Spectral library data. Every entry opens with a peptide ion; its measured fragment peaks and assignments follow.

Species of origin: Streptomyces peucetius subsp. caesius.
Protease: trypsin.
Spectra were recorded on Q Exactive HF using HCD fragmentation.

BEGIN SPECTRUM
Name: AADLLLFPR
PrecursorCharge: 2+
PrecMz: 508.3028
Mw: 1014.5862
Mass, int, ion
72.081, 249, 
84.045, 62, 
84.081, 63, 
86.097, 973, imm. L/I
101.071, 59, 
110.072, 70, 
115.087, 591, a2
120.081, 212, imm. F
129.103, 87, 
136.075, 76, 
143.082, 489, b2
143.118, 73, 
175.119, 299, y1
185.128, 57, 
186.124, 72, 
199.181, 239, int. LL-CO
201.123, 238, int. DL-CO
211.144, 60, 
216.133, 63, 
227.175, 147, int. LL
229.118, 132, int. DL
235.108, 129, 
255.146, 320, y2-NH3
258.109, 952, b3
272.172, 267, y2
300.156, 132, int. ADL
301.523, 65, 
326.171, 82, 
342.203, 136, int. DLL
343.198, 229, a4
371.193, 202, b4
402.213, 98, y3-NH3
413.238, 56, int. ADLL
419.240, 463, y3
439.256, 60, 
532.325, 999, y4
533.253, 54, 
645.409, 727, y5
758.493, 169, y6
873.521, 215, y7
END SPECTRUM
Certainty: confident

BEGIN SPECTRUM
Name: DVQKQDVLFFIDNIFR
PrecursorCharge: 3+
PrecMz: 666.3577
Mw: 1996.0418
Mass, int, ion
175.119, 334, y1
185.165, 93, 
187.108, 543, a2
215.103, 203, b2
229.119, 101, int. ID
230.078, 104, int. DN
233.166, 308, int. LF-CO
257.163, 105, int. QK
261.160, 202, int. LF
267.150, 216, int. FF-CO
295.147, 99, int. FF
301.499, 322, 
305.161, 138, y2-NH3
322.188, 261, y2
343.162, 478, b3
359.031, 106, 
435.272, 89, y3
471.258, 221, b4
500.249, 119, int. QKQD
532.293, 169, y4-NH3
549.314, 847, y4
584.341, 251, 
585.329, 107, 
599.316, 159, b5
630.303, 96, 
664.343, 964, y5
694.385, 113, 
695.377, 111, 
712.398, 94, 
714.346, 251, b6
766.091, 91, 
777.427, 999, y6
780.448, 102, 
798.451, 176, 
813.414, 376, b7
814.407, 110, 
924.495, 827, y7
926.497, 425, b8
950.271, 89, 
1071.562, 575, y8
END SPECTRUM
Certainty: confident

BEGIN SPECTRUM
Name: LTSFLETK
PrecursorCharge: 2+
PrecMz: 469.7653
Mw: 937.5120
Mass, int, ion
70.066, 195, 
72.081, 111, 
74.061, 55, imm. T
84.045, 42, imm. E-H2O
84.081, 78, imm. K-NH3
86.097, 999, imm. L/I
110.071, 48, 
116.017, 75, 
120.081, 66, imm. F
125.108, 55, 
127.087, 40, 
129.103, 124, y1-H2O
130.087, 55, y1-NH3
133.043, 52, 
142.123, 202, 
147.113, 104, y1
152.107, 80, 
169.134, 53, 
175.119, 60, 
183.113, 65, 
187.144, 286, a2
197.129, 69, b2-H2O
199.181, 70, 
207.112, 42, int. SF-CO
215.139, 136, b2
225.052, 39, 
227.176, 54, 
235.108, 79, int. SF
243.135, 39, int. LE
244.166, 97, 
248.161, 168, y2
335.692, 42, 
348.192, 45, int. SFL
359.194, 70, y3-H2O
377.204, 48, y3
395.210, 47, 
490.291, 66, y4
637.355, 45, y5
724.386, 144, y6
825.434, 46, y7
END SPECTRUM
Certainty: confident